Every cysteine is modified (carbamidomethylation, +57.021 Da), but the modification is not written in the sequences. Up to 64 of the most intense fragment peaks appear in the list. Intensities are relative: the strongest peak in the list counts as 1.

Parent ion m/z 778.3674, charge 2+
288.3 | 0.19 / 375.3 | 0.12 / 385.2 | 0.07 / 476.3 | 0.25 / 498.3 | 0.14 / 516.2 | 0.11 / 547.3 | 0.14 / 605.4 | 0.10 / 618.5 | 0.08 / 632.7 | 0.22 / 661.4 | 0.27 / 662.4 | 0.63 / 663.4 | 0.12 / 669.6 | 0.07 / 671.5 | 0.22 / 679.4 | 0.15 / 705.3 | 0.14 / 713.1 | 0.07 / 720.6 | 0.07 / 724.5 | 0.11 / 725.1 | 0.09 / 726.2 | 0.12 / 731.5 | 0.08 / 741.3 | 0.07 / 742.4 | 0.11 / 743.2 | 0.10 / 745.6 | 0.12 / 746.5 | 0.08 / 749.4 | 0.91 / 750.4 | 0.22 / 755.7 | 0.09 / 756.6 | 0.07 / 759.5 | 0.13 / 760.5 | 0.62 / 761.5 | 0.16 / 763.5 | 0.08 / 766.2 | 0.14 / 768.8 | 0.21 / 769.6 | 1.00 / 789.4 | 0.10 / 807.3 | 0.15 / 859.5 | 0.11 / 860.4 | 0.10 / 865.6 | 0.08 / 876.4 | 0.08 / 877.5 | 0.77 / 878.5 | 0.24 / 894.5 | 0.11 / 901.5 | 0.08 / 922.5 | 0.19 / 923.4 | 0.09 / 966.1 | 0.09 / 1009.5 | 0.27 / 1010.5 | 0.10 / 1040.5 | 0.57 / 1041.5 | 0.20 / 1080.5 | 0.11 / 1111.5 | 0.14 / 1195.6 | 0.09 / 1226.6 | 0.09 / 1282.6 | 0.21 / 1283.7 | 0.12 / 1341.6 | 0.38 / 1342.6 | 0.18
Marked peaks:
ion	m/z
y2 +IR	288.3
y4 +TS	476.3
y5 +E	605.4
y6 +G	662.4
y7 +S	749.4
y8 +Q	877.5
y9 +Y	1040.5
y10 +A	1111.5
y11 +D	1226.6
y12 +D	1341.6
y12 2+	671.5
b5	516.2
b6 +Y	679.4
b7 +Q	807.3
b8 +S	894.5
b10 +GE	1080.5
y8-H2O	859.5
b5-H2O	498.3
b6-H2O	661.4
b7-H2O	789.4
b8-H2O	876.4
y3 or y7 2+	375.3
p-H2O 2+	769.6
y6 M+1	663.4
y7 M+1	750.4
y8 M+1	878.5
y9 M+1	1041.5
y12 M+1	1342.6
Putative peptide: TIDDAYQSGETSIR
Conf.: 0.99
Also possible: nothing close
Modifications: none; Elemental formula: C64H102N18O27; Precursor mass error: +2.6 ppm; Bond coverage: 10 of 13; Measured neutral mass: 1554.720 Da; Stretches of unproven order: T1-I2, T11-S12, I13-R14

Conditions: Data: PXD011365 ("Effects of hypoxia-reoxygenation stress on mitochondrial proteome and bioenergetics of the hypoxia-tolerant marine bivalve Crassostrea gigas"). organism=Magallana gigas. Experimental condition: material: gill mitochondria; extract: phosphoprotein-enriched mitochondrial proteins. Protease for the digest: trypsin. Fragmentation used: CID. Expect fragment mass errors of up to 0.5 m/z.